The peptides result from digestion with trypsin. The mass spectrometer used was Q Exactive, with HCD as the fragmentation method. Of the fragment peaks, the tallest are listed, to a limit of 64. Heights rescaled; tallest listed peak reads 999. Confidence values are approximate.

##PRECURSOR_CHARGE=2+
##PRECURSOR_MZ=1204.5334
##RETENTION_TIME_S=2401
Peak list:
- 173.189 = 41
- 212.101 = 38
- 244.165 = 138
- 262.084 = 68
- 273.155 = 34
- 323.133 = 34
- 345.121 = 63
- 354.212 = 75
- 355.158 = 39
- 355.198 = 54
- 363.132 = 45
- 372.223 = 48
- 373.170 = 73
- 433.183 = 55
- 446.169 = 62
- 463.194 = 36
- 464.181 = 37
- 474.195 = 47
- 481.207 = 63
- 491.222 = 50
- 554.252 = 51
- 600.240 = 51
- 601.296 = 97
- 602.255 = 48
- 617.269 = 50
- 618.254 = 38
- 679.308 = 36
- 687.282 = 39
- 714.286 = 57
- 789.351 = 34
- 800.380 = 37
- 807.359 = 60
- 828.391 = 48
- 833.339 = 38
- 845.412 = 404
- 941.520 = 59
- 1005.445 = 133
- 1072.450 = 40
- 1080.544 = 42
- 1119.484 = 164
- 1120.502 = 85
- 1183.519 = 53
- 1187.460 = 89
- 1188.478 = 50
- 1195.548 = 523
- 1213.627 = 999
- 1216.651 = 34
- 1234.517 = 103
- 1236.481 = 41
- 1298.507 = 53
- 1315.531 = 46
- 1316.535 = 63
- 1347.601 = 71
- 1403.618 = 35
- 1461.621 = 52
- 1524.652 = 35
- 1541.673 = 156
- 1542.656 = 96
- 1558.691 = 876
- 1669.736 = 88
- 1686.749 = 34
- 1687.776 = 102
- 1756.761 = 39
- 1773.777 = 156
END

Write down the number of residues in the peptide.
20 residues in total.

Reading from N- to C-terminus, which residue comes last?
K, lysine.

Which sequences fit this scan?
TTC[+57.0215]TK[+43.0058]SQPNLDNC[+57.0215]PFNDQPK, probability 0.90

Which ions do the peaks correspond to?
* 212.101 = internal-PN
* 244.165 = y(2)
* 262.084 = internal-TC[+57.0215]
* 273.155 = internal-TK[+43.0058]
* 345.121 = b(3)-H2O
* 354.212 = y(3)-H2O
* 355.198 = y(3)-NH3
* 363.132 = b(3)
* 372.223 = y(3)
* 433.183 = internal-C[+57.0215]TK[+43.0058]
* 446.169 = b(4)-H2O
* 464.181 = b(4)
* 474.195 = internal-PFND
* 554.252 = internal-PNLDN
* 601.296 = y(5)
* 602.255 = internal-PFNDQ
* 617.269 = b(5)-H2O
* 618.254 = b(5)-NH3
* 714.286 = internal-PNLDNC[+57.0215]
* 828.391 = y(7)-NH3
* 833.339 = b(7)-NH3
* 845.412 = y(7)
* 1005.445 = y(8)
* 1119.484 = y(9)
* 1234.517 = y(10)
* 1347.601 = y(11)
* 1403.618 = b(12)
* 1541.673 = y(13)-NH3
* 1558.691 = y(13)
* 1669.736 = y(14)-NH3
* 1686.749 = y(14)
* 1756.761 = y(15)-NH3
* 1773.777 = y(15)

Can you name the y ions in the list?
y2, y3, y5, y7, y8, y9, y10, y11, y13, y14 and y15.

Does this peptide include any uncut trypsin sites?
No missed cleavages.

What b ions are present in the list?
b3, b4 and b12.

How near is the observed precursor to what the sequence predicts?
Calculated m/z: 1204.5339; error: -0.4 ppm.